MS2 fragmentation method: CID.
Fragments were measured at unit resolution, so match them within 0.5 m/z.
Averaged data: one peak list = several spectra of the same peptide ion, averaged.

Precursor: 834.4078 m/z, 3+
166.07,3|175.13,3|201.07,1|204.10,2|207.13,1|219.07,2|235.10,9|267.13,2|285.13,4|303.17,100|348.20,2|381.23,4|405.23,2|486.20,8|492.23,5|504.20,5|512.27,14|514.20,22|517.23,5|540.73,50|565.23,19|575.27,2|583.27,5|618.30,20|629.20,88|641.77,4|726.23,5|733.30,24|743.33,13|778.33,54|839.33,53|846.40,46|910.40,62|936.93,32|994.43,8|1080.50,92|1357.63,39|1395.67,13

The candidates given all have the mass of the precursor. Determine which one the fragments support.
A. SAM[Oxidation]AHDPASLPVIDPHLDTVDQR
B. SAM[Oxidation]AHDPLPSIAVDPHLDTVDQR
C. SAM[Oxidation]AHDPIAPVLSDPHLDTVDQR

The answer is SAM[Oxidation]AHDPIAPVLSDPHLDTVDQR, option C.

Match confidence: 0.99
Identified fragments:
mz,ion
303.17,y_2
1080.50,y_9
629.20,b_6
910.40,b_9
839.33,b_8
540.73,y_9^2+
846.40,y_7
936.93,y_17^2+
733.30,y_6
514.20,b_5
618.30,y_5
1395.67,y_12
486.20,a_5
994.43,y_18^2+
504.20,b_10^2+
517.23,y_4
726.23,b_7
492.23,y_8^2+
285.13,y_2-H2O
641.77,y_11^2+
175.13,y_1